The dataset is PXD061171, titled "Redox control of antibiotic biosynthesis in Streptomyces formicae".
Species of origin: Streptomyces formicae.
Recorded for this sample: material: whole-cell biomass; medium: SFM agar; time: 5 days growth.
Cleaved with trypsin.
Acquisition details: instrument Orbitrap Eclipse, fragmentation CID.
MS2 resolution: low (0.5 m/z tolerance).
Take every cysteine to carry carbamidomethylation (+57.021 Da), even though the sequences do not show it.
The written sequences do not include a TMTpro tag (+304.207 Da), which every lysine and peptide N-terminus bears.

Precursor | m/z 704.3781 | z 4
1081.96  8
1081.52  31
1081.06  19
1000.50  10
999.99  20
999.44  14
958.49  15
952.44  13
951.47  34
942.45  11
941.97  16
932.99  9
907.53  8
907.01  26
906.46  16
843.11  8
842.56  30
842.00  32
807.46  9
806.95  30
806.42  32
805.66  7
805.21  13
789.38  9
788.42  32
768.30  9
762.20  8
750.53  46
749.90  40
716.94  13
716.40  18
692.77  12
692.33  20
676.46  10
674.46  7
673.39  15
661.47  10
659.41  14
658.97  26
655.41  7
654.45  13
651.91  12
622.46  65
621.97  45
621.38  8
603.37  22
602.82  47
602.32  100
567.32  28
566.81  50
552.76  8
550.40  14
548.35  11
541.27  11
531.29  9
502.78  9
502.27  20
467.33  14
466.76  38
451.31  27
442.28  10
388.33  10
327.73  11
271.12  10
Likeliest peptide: HVLYDAEALDKYDAAEIGGR
Conf.: very high, 99%
Chemical formula: C113[13C]14H198N28[15N]4O39
Calculated monoisotopic mass: 2813.4845 Da
Cleavages seen: 15 of 19
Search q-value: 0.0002
What each peak is:
602.32  y(6)
622.46  b(11)(3+) or y(15)-H2O(3+)
566.81  b(7)(2+)
749.90  y(11)(2+)
466.76  b(5)(2+)
951.47  y(9)
842.00  y(13)(2+)
806.42  y(12)(2+)
788.42  y(8)
1081.52  y(17)(2+)
658.97  b(9)(2+)
692.33  y(10)(2+)
502.27  b(6)(2+)
999.99  y(16)(2+)
716.40  b(10)(2+)
906.46  y(14)(2+)
941.97  y(15)(2+)
673.39  y(7)
952.44  y(9) M+1
654.45  b(3)
541.27  b(2)
327.73  b(3)(2+)
442.28  b(1)
271.12  y(3)-H2O or b(2)(2+)
531.29  y(5)
932.99  b(11)(2+) or y(15)-H2O(2+)
789.38  y(8) M+1
674.46  y(7) M+1